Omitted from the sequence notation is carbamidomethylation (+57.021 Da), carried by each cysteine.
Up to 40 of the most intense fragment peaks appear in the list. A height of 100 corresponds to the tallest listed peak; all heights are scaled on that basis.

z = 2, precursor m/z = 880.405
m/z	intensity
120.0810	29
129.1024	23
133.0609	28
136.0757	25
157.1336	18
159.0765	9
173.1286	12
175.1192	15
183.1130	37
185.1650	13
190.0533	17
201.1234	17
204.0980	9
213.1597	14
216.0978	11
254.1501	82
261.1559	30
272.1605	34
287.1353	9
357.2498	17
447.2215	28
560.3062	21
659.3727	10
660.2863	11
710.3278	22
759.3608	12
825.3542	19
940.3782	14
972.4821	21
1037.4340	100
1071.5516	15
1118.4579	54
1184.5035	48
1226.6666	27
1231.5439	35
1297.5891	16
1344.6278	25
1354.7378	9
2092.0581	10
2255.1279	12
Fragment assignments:
mz,ion
261.1559,y2 +NK
190.0533,b1 +(+42.01)-M(+15.99)
129.1024,y1-H2O
120.0810,immonium F
136.0757,immonium Y
Peptide call: (+42.01)-M(+15.99)ESPVCLSQYFVNK
Estimated confidence: toss-up
Other possibilities: nothing close
Neutral mass: 1758.795 Da

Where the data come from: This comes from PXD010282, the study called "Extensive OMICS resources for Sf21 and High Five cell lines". The study's record names Spodoptera frugiperda and Trichoplusia ni. Proteolytic enzyme: trypsin. Charge deconvolution was applied to those fragments whose charge was readable.